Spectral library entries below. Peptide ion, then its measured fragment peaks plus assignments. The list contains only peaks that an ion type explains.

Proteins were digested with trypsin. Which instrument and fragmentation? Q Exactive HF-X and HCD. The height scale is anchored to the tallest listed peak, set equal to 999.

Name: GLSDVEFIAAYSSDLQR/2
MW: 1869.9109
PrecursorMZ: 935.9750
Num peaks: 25
120.083 48 imm. F
136.078 151 imm. Y
143.120 98 a2+
171.115 121 b2+
175.122 125 y1+
229.122 60 internal VE
302.140 50 internal SDV
355.166 80 b4-H2O+
373.177 156 b4+
416.268 167 y3+
454.235 65 b5-H2O+
472.247 127 b5+
531.297 58 y4+
601.295 100 b6+
618.331 118 y5+
705.362 346 y6+
730.352 70 b7-H2O+
748.362 140 b7+
861.452 63 b8+
868.428 425 y7+
939.463 526 y8+
1010.504 999 y9+
1123.589 415 y10+
1270.658 353 y11+
1399.705 328 y12+
Assignment confidence: very high, 99%